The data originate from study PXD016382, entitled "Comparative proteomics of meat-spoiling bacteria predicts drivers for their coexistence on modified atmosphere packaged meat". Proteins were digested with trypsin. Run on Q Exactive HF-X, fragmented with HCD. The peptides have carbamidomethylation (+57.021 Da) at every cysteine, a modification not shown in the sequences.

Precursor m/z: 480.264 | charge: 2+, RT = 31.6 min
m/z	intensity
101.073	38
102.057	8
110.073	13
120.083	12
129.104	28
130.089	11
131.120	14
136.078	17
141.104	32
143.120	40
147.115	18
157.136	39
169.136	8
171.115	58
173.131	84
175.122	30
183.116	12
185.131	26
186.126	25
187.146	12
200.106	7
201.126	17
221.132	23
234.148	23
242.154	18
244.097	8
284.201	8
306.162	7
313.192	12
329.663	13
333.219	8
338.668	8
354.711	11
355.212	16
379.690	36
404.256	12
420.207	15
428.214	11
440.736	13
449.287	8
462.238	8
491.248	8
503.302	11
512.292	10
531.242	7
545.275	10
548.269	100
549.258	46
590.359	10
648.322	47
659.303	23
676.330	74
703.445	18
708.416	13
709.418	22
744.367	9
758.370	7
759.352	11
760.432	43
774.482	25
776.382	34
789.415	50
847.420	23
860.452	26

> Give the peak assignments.
m/z 101.07: imm. Q
m/z 143.12: a2
m/z 171.12: b2
m/z 175.12: y1
m/z 284.20: b3
m/z 306.16: y2
m/z 338.67: y6++
m/z 491.25: y4
m/z 531.24: y5-NH3
m/z 548.27: y5
m/z 659.30: y6-NH3
m/z 676.33: y6
m/z 789.42: y7
m/z 860.45: y8

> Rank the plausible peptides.
VALQGNAMR
Certainty: high, 99%
Probably mixed in: LAQVENMR (2+, m/z 480.76): b2 185.13, b3 313.19, y3 420.21, y5 648.32, y6 776.38, y7 847.42